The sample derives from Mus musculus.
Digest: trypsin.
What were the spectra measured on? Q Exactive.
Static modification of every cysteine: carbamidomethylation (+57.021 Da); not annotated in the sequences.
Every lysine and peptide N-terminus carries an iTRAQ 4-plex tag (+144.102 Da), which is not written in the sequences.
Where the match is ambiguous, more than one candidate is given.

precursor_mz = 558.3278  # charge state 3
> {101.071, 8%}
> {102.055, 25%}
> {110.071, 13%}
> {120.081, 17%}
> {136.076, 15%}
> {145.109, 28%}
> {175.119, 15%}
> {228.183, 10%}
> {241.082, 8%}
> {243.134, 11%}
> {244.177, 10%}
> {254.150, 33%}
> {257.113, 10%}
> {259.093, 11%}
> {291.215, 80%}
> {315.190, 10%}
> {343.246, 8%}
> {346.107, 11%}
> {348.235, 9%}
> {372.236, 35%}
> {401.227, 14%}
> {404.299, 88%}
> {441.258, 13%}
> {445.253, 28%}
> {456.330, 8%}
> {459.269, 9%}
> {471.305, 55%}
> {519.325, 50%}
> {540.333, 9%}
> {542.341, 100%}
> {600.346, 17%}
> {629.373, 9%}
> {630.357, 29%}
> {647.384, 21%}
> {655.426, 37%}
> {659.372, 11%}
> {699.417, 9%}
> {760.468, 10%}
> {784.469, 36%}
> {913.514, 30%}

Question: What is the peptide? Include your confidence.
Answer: VQVALEELQDLK - 0.99

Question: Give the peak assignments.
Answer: {"imm(Q)": 101.071, "imm(E)": 102.055, "cleaved tag": 145.109, "int(EE-H2O)": 241.082, "int(LE)": 243.134, "b1": 244.177, "int(EE)": 259.093, "y1": 291.215, "y4-H2O^2+": 315.190, "b2": 372.236, "y2": 404.299, "b3": 471.305, "y3": 519.325, "b4": 542.341, "y4-H2O": 629.373, "y4-NH3": 630.357, "y4": 647.384, "b5": 655.426, "y5": 760.468, "b6": 784.469, "b7": 913.514}

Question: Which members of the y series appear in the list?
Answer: y1, y2, y3, y4 and y5.

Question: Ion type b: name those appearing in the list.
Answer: b1, b2, b3, b4, b5, b6 and b7.

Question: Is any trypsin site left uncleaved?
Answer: No missed sites.

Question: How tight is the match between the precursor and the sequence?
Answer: Expected m/z 558.3290; deviation -2.1 ppm.